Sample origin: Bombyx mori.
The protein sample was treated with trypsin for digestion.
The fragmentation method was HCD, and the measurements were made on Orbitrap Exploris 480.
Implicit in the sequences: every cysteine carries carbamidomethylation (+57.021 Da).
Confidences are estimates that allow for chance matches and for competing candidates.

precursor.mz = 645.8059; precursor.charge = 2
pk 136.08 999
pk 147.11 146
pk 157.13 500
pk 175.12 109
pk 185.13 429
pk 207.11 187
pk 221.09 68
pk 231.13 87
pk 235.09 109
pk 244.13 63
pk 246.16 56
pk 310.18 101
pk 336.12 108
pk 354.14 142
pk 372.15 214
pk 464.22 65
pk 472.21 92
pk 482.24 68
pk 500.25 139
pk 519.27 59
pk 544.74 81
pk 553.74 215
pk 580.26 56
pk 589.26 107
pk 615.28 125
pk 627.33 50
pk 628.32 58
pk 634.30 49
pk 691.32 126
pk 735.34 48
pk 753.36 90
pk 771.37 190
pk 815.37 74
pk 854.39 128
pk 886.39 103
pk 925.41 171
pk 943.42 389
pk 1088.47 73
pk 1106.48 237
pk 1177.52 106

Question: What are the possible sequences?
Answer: IAYGDGVDKHTD [confident, 99%]

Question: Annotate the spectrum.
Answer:
136.08 Imm-Y
157.13 a2
185.13 b2
943.42 y9
1106.48 y10
553.74 y10++
372.15 y3
771.37 y7
925.41 y9-H2O
354.14 y3-H2O
500.25 y4
615.28 y5
336.12 int. YGD
589.26 y11++
1177.52 y11
886.39 y8
472.21 y9++
753.36 y7-H2O
544.74 y10-H2O++
1088.47 y10-H2O
221.09 int. YG
482.24 y4-H2O
244.13 int. DK
580.26 y11-H2O++

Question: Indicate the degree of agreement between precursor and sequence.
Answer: From the calculated m/z, 645.8017, an error of +6.5 ppm follows.

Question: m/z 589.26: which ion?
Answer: Identity of m/z 589.26: y11++ - the last 11 residues (AYGDGVDKHTD), charge 2+.